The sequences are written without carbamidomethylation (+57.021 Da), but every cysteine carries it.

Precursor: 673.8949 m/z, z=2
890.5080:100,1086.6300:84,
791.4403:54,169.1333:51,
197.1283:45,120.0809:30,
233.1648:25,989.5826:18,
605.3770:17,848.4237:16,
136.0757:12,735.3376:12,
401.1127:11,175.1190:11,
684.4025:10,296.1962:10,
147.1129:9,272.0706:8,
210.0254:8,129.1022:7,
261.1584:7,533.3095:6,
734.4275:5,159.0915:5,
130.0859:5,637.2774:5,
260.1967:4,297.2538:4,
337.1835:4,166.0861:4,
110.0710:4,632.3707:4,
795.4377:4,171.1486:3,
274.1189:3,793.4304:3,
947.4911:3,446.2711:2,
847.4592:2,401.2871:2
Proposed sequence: FIPVVGEGFLLR, probability 99%
Chemical formula: C66H103N15O15 | Calculated mass: 1345.7758 Da | Precursor error: -0.4 ppm | Explained intensity: 74% | Measured neutral mass: 1345.775 Da | Stretches of unproven order: F1-I2, G6-E7, G8-F9
Annotated peaks: 890.5080 = y8, 1086.6300 = y10, 791.4403 = y7, 169.1333 = int PV-CO, 197.1283 = int PV, 120.0809 = immonium F, 233.1648 = a2, 989.5826 = y9, 605.3770 = y5, 175.1190 = y1, 296.1962 = int PVV, 261.1584 = b2, 401.2871 = y3

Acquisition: The protein sample was treated with trypsin for digestion. Multiply charged fragments may be listed at their singly charged m/z, since the data were charge-deconvoluted.